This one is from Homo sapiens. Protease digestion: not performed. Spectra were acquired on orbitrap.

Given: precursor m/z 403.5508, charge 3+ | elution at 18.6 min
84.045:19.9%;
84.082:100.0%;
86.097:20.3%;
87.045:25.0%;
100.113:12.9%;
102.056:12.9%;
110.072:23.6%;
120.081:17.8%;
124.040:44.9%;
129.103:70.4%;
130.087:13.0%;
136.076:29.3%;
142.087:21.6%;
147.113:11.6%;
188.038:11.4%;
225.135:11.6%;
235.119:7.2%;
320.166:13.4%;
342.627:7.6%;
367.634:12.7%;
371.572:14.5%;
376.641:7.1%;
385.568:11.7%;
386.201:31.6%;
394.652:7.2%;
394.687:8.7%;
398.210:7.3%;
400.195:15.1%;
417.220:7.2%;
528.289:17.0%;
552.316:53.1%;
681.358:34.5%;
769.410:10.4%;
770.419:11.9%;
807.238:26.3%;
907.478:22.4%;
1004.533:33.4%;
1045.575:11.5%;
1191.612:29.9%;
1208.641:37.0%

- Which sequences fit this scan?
  RENKEIRTY
Confidence: high, 99%

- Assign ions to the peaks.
  84.045 imm(E-H2O) | 84.082 imm(K-NH3) | 86.097 imm(L/I) | 102.056 imm(E) | 136.076 imm(Y) | 320.166 b5-H2O++ | 400.195 b3 | 528.289 b4 | 552.316 y4 | 681.358 y5 | 770.419 b6 | 1208.641 precursor

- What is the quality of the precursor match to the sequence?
  The m/z calculates to 403.5509, so the error is -0.3 ppm.